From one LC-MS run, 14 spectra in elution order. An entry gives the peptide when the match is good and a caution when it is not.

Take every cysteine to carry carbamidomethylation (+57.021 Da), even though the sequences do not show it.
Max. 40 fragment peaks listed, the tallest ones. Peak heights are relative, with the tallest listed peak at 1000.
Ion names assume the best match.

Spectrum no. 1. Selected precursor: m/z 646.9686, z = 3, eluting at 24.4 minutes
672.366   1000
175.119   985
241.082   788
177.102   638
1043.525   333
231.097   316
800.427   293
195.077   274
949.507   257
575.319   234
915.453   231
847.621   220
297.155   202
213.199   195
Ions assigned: 175.119 (y1), 231.097 (a2), 241.082 (b2-H2O), 297.155 (int(PAQ)), 575.319 (y5), 672.366 (y6), 800.427 (y7), 915.453 (y8), 1043.525 (y9)
Top candidate: EEGFPAQHQDQPGLTER 0.90
Formula: C82H123N25O30
Precursor error: -1.4 ppm
Intensity explained: 73%

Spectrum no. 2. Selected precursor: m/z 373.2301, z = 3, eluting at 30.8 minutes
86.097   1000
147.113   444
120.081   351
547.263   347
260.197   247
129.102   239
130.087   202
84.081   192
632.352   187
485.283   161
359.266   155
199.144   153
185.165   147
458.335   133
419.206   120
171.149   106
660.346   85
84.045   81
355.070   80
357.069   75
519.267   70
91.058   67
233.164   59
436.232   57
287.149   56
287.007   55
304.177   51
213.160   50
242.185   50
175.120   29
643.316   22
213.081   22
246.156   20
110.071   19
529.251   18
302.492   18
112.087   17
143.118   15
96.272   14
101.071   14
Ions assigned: 84.045 (immonium Q-NH3), 84.081 (immonium K-NH3), 86.097 (immonium L/I), 101.071 (immonium Q), 112.087 (immonium R-NH3), 120.081 (immonium F), 129.102 (y1-H2O), 130.087 (y1-NH3), 147.113 (y1), 171.149 (int(VV-CO)), 185.165 (int(IV-CO)), 199.144 (int(VV)), 213.160 (int(IV)), 242.185 (y2-H2O), 260.197 (y2), 287.149 (b2-NH3), 304.177 (b2), 359.266 (y3), 419.206 (b3), 458.335 (y4), 519.267 (a4), 529.251 (b4-H2O), 547.263 (b4), 632.352 (a5), 643.316 (b5-NH3), 660.346 (b5)
Top candidate: FRDQIVVIK 0.99
Formula: C52H88N14O13
Precursor error: +2.6 ppm
Intensity explained: 87%
Protein match: Acetylglutamate kinase (argB, A0ACD4B9X3)
Residues: 29-37

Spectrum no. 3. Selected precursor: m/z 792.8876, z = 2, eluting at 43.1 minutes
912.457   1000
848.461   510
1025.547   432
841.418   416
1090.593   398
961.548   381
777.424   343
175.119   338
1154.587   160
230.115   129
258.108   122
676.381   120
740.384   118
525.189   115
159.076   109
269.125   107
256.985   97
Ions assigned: 159.076 (int(GT)), 175.119 (y1), 230.115 (int(TQ)), 258.108 (int(QE)), 676.381 (y6-CH4SO), 740.384 (y6), 777.424 (y7-CH4SO), 841.418 (y7), 848.461 (y8-CH4SO), 912.457 (y8), 961.548 (y9-CH4SO), 1025.547 (y9), 1090.593 (y10-CH4SO), 1154.587 (y10)
Top candidate: GSGTQEIATTM(ox)AFVR 0.90
Formula: C66H109N19O24S
Precursor error: -0.4 ppm
Intensity explained: 93%

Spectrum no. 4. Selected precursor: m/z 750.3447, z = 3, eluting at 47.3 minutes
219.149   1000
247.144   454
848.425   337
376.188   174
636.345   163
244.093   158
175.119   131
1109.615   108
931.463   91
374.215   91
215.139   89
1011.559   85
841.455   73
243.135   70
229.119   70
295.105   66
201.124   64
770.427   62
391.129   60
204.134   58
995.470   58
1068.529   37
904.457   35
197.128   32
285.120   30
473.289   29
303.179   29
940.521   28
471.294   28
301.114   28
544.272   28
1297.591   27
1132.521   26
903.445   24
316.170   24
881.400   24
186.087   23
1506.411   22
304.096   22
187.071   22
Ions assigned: 175.119 (y1), 186.087 (int(AN)), 201.124 (int(VE-CO)), 215.139 (int(EL-CO)), 219.149 (a2), 229.119 (int(VE)), 243.135 (int(EL)), 247.144 (b2), 301.114 (int(AND)), 303.179 (y2), 374.215 (y3), 376.188 (b3), 473.289 (y4), 636.345 (y5), 848.425 (y7), 931.463 (y8-CH4SO), 995.470 (y8), 1068.529 (y9-CH4SO), 1132.521 (y9), 1297.591 (y11-CH4SO)
Top candidate: FVELANDVNDHM(ox)PDYVAQR 0.99
Formula: C97H145N27O33S
Precursor error: -4.3 ppm
Intensity explained: 75%

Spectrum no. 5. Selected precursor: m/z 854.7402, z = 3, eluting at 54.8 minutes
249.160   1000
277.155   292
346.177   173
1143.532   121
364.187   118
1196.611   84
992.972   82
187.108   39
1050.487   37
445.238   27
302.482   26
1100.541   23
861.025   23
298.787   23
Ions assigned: 187.108 (int(SV)), 249.160 (a2), 277.155 (b2), 346.177 (b3-H2O), 364.187 (b3), 992.972 (y19^2+), 1050.487 (y20^2+), 1143.532 (y22^2+), 1196.611 (y11)
Top candidate: YISVDGGMSDNARPALYGAQYSAR 0.60

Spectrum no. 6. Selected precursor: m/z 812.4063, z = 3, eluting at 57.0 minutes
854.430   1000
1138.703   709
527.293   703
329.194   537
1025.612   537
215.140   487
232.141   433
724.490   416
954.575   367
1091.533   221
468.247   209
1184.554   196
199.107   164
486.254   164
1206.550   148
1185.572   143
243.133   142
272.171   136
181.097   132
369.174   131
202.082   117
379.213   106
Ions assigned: 181.097 (int(PT-H2O)), 199.107 (int(PT)), 202.082 (int(SN)), 215.140 (a2), 232.141 (y2), 243.133 (b2), 329.194 (y3), 527.293 (y5), 854.430 (b9), 1184.554 (y11)
Top candidate: EITGPTSPAALAAASNEPTEPTPGR 0.90
Formula: C103H167N29O39
Precursor error: -0.2 ppm
Intensity explained: 54%

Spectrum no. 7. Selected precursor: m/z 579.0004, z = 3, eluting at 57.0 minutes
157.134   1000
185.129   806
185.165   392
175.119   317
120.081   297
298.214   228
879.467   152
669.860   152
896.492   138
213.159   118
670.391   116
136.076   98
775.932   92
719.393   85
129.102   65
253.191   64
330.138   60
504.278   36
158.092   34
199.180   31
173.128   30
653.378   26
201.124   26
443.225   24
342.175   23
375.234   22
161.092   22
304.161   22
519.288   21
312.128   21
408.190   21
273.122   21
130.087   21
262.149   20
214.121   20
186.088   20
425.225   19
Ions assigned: 157.134 (a2), 158.092 (y1-NH3), 173.128 (int(SL-CO)), 175.119 (y1), 185.129 (b2), 185.165 (int(LV-CO)), 186.088 (int(GQ)), 201.124 (int(SL)), 213.159 (int(LV)), 298.214 (b3), 304.161 (y2), 330.138 (int(GGQS)), 342.175 (int(VGGQ)), 653.378 (y5-NH3), 669.860 (y12^2+), 670.391 (y5), 719.393 (y13^2+), 775.932 (y14^2+), 879.467 (y7-NH3), 896.492 (y7)
Top candidate: AILVGGQSLPEPLRER 0.90
Formula: C76H131N23O23
Precursor error: +0.3 ppm
Intensity explained: 82%

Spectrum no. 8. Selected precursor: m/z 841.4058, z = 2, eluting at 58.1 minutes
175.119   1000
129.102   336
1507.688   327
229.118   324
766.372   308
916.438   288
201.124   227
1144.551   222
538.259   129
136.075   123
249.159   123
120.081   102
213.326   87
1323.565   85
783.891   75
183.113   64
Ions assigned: 120.081 (immonium F), 175.119 (y1), 201.124 (a2), 229.118 (b2), 538.259 (y4), 766.372 (y6), 783.891 (y13^2+), 916.438 (b8), 1144.551 (b10), 1507.688 (b13)
Top candidate: DLLSDRTDVEFTDR 0.90
Formula: C70H112N20O28
Precursor error: +0.9 ppm
Intensity explained: 79%

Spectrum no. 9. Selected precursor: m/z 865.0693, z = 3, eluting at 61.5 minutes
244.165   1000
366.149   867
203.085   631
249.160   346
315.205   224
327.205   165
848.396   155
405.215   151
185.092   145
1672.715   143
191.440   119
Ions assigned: 203.085 (b2), 244.165 (y2), 315.205 (y3), 366.149 (b3), 405.215 (int(YIQ)), 848.396 (y7)
Top candidate: MAYIQAGPEPLREECPFCEAPK 0.60

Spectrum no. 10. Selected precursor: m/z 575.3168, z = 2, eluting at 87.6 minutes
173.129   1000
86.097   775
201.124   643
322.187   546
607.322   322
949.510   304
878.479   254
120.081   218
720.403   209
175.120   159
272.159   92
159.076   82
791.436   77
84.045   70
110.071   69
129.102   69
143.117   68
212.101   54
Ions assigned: 86.097 (immonium L/I), 120.081 (immonium F), 159.076 (int(AS)), 173.129 (a2), 175.120 (y1), 201.124 (b2), 272.159 (b3), 322.187 (y2), 607.322 (y5), 720.403 (y6), 791.436 (y7), 878.479 (y8), 949.510 (y9)
Top candidate: SLASALGLDFR 0.99
Formula: C51H84N14O16
Precursor error: +0.1 ppm
Intensity explained: 93%

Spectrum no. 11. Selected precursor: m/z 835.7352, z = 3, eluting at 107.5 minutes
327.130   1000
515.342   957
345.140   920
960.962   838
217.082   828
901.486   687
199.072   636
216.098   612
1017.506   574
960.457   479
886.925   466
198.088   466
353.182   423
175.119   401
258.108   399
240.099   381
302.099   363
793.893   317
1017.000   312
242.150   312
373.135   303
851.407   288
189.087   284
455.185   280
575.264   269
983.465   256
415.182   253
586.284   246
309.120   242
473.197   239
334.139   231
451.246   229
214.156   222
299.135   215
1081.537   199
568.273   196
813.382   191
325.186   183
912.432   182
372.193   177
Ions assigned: 175.119 (y1), 189.087 (int(SE-CO)), 198.088 (b3-H2O), 199.072 (int(SE-H2O)), 214.156 (int(QL-CO)), 216.098 (b3), 217.082 (int(SE)), 240.099 (int(EQ-H2O)), 242.150 (int(QL)), 258.108 (int(EQ)), 327.130 (b4-H2O), 334.139 (int(FAD)), 345.140 (b4), 415.182 (int(ADVE)), 451.246 (y8^2+), 455.185 (b5-H2O), 473.197 (b5), 515.342 (y4), 568.273 (b6-H2O), 586.284 (b6), 793.893 (y15^2+), 851.407 (y16^2+), 886.925 (y17^2+), 901.486 (y8), 960.457 (y18^2+), 960.962 (y18^2+ isotope), 1017.000 (y19^2+), 1017.506 (y19^2+ isotope)
Top candidate: GASEQLFADVEAEAADAAEDLRAR 0.90
Formula: C104H165N31O41
Precursor error: +2.3 ppm
Intensity explained: 81%

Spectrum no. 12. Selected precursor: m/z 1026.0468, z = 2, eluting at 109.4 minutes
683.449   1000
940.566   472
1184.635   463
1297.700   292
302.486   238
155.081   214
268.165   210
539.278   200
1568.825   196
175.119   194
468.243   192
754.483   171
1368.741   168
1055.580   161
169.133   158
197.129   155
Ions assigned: 155.081 (int(PG)), 169.133 (int(PV-CO)), 197.129 (int(PV)), 268.165 (int(PGL)), 468.243 (int(PGLAE)), 539.278 (int(PGLAEA)), 683.449 (y6), 754.483 (y7), 940.566 (y8), 1055.580 (y9), 1184.635 (y10), 1297.700 (y11), 1368.741 (y12), 1568.825 (y14)
Top candidate: TNPGLAEALEDWAPVVQIK 0.90
Formula: C93H147N23O29
Precursor error: +2.7 ppm
Intensity explained: 90%

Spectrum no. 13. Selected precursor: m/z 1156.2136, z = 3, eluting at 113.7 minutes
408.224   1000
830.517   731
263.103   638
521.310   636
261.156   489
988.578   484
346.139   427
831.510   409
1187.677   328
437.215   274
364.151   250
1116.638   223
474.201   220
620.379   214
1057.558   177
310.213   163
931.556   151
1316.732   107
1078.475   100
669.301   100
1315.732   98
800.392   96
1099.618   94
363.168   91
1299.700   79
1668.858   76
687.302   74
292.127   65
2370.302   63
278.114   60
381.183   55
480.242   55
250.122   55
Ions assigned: 261.156 (y3), 263.103 (b2), 278.114 (int(NY)), 292.127 (int(YQ)), 310.213 (int(PLV)), 346.139 (b3-H2O), 363.168 (int(YQA)), 364.151 (b3), 408.224 (y4), 437.215 (int(PGGPQ)), 474.201 (b4-H2O), 521.310 (y5), 620.379 (y6), 830.517 (y8), 931.556 (y9), 988.578 (y10), 1099.618 (y11-NH3), 1116.638 (y11), 1187.677 (y12), 1315.732 (y13), 1316.732 (y13 isotope)
Top candidate: DFTQPGGPQSYIYDASM(ox)NYQAQGTPLVIFGGK 0.90
Formula: C156H228N38O50S
Precursor error: +0.1 ppm
Intensity explained: 83%

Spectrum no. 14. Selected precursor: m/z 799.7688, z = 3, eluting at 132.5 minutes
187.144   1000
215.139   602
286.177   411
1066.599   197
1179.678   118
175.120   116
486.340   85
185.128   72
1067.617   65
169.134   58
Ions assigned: 175.120 (y1), 185.128 (int(LA)), 187.144 (a2), 215.139 (b2), 286.177 (b3), 486.340 (y4), 1066.599 (y9), 1179.678 (y10)
Top candidate: TLAIDGFISNWISHQIDVIVR 0.90
Formula: C110H173N29O31
Precursor error: -0.3 ppm
Intensity explained: 95%

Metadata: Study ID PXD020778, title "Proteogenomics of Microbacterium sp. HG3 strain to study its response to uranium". Material from Microbacterium sp. was analysed. Sample details: strain: HG3. The peptides come from proteins digested with trypsin. Measured on Q Exactive HF.